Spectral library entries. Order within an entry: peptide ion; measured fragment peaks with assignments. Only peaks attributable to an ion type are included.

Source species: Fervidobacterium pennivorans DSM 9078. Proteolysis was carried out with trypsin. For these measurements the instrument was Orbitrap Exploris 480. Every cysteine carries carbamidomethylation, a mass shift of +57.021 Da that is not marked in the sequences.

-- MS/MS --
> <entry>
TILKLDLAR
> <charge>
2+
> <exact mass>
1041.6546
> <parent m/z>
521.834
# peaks
175.119 = 44 = y(1); 187.144 = 100 = a(2); 197.129 = 10 = b(2)-H2O; 215.139 = 49 = b(2); 242.186 = 14 = internal LK; 358.227 = 12 = y(6)^2; 359.241 = 18 = y(3); 414.768 = 16 = y(7)^2;
474.267 = 15 = y(4); 587.351 = 49 = y(5); 715.446 = 49 = y(6); 828.530 = 73 = y(7)
Conf.: 0.99

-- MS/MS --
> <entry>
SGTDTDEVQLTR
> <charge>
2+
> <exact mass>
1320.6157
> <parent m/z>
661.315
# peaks
145.061 = 35 = b(2); 159.076 = 7 = internal GT; 175.119 = 29 = y(1); 189.087 = 14 = internal TD-CO; 199.071 = 16 = internal TD-H2O; 217.082 = 31 = internal TD; 218.112 = 8 = a(3); 228.098 = 16 = b(3)-H2O;
246.108 = 24 = b(3); 276.166 = 35 = y(2); 343.125 = 18 = b(4)-H2O; 361.135 = 13 = b(4); 389.250 = 34 = y(3); 444.173 = 9 = b(5)-H2O; 500.283 = 8 = y(4)-NH3; 517.308 = 58 = y(4);
580.286 = 8 = y(10)-H2O^2; 616.377 = 59 = y(5); 688.240 = 7 = b(7)-H2O; 727.412 = 7 = y(6)-H2O; 745.419 = 61 = y(6); 860.446 = 100 = y(7); 961.494 = 95 = y(8); 1058.503 = 12 = y(9)-H2O;
1076.520 = 76 = y(9); 1177.561 = 8 = y(10)
Conf.: 0.99

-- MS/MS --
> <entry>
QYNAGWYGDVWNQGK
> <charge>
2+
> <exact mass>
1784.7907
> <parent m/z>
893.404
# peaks
136.076 = 32 = imm(Y); 159.092 = 43 = imm(W); 186.087 = 18 = internal NA; 204.135 = 40 = y(2); 243.110 = 16 = internal NQ; 264.134 = 68 = a(2); 274.120 = 20 = b(2)-H2O; 275.101 = 23 = b(2)-NH3;
292.129 = 38 = b(2); 315.170 = 21 = y(3)-NH3; 332.194 = 29 = y(3); 388.161 = 22 = b(3)-H2O; 389.146 = 94 = b(3)-NH3; 406.172 = 33 = b(3); 429.204 = 24 = y(4)-NH3; 446.236 = 70 = y(4);
459.197 = 15 = b(4)-H2O; 460.184 = 48 = b(4)-NH3; 517.204 = 43 = b(5)-NH3; 615.291 = 17 = y(5)-NH3; 632.316 = 70 = y(5); 703.284 = 24 = b(6)-NH3; 731.384 = 43 = y(6); 884.398 = 19 = prec-H2O^2;
884.899 = 27 = prec-NH3^2; 903.431 = 87 = y(8); 1049.463 = 21 = y(9)-NH3; 1066.495 = 100 = y(9); 1136.487 = 17 = b(10)-H2O; 1252.584 = 26 = y(10); 1309.592 = 60 = y(11); 1380.627 = 23 = y(12);
1494.663 = 28 = y(13)
Conf.: 0.99

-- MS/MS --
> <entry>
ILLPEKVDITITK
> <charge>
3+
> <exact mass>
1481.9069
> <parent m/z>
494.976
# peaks
129.102 = 52 = y(1)-H2O; 130.086 = 12 = y(1)-NH3; 147.113 = 24 = y(1); 183.149 = 11 = internal LP-CO; 199.108 = 19 = internal PE-CO; 199.180 = 100 = a(2); 211.144 = 6 = internal LP; 215.139 = 6 = internal IT;
227.102 = 23 = internal PE; 227.175 = 61 = b(2); 230.150 = 5 = y(2)-H2O; 248.161 = 30 = y(2); 355.198 = 10 = internal PEK; 454.268 = 6 = internal PEKV; 459.287 = 6 = y(8)^2; 462.293 = 9 = y(4);
514.804 = 6 = y(9)-H2O^2; 572.335 = 68 = y(10)^2; 575.376 = 8 = y(5); 628.876 = 18 = y(11)^2; 682.376 = 7 = internal PEKVDI; 690.405 = 15 = y(6); 789.475 = 22 = y(7); 917.567 = 26 = y(8);
1046.610 = 16 = y(9); 1143.659 = 13 = y(10)
Conf.: 0.99

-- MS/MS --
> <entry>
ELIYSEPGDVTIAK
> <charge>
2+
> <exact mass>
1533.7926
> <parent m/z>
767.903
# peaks
129.102 = 81 = y(1)-H2O; 136.076 = 47 = imm(Y); 147.113 = 18 = y(1); 201.124 = 11 = y(2)-NH3; 215.139 = 65 = a(2); 218.150 = 10 = y(2); 225.123 = 10 = b(2)-H2O; 243.134 = 100 = b(2);
270.106 = 8 = internal PGD; 338.208 = 10 = b(3)-H2O; 356.217 = 17 = b(3); 369.176 = 9 = internal PGDV; 432.282 = 13 = y(4); 531.355 = 11 = y(5); 800.452 = 86 = y(8); 929.495 = 16 = y(9);
1016.522 = 46 = y(10); 1179.589 = 43 = y(11)
Conf.: 0.99

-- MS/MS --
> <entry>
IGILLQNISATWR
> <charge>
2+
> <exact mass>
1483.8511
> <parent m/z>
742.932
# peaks
159.091 = 25 = imm(W); 171.113 = 19 = b(2); 175.119 = 17 = y(1); 199.180 = 19 = internal IL-CO; 227.175 = 17 = internal IL; 284.197 = 79 = b(3); 369.286 = 20 = a(4); 397.281 = 28 = b(4);
620.314 = 44 = y(5); 733.394 = 28 = y(6); 847.442 = 65 = y(7); 958.475 = 20 = y(8)-NH3; 975.500 = 100 = y(8); 1088.584 = 86 = y(9); 1201.670 = 38 = y(10)
Conf.: 0.99